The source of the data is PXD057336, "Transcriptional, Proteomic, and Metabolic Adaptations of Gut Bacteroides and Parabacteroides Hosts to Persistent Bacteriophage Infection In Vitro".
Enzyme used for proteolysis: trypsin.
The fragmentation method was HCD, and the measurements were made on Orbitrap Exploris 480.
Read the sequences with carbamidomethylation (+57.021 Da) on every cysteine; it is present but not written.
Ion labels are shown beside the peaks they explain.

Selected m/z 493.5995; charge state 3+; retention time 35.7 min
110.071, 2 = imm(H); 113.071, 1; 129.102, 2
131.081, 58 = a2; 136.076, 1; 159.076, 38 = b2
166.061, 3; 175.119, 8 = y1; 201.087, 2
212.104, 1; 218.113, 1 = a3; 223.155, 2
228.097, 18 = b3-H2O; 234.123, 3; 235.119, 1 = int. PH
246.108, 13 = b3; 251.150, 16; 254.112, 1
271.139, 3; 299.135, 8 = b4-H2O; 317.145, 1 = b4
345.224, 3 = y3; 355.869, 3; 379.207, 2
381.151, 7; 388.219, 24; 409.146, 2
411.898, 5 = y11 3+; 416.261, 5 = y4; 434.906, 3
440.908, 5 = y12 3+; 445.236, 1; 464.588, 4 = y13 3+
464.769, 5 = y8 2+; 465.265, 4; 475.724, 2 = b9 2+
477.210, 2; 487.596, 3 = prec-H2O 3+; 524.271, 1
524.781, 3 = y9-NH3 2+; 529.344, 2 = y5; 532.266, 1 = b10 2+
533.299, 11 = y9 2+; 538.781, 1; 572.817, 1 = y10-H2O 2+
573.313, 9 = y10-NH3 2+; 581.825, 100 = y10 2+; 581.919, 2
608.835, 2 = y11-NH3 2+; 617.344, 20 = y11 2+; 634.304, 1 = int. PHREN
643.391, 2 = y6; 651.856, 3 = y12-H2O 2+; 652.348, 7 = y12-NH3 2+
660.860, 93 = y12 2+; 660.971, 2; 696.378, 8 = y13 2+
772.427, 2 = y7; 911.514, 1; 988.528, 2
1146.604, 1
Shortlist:
1) SASAPHRENLAAVR: 99%
Modifications: none; Chemical formula: C61H103N23O20; Calculated mass: 1477.7750 Da; Precursor error: +1.1 ppm; Intensity explained: 83%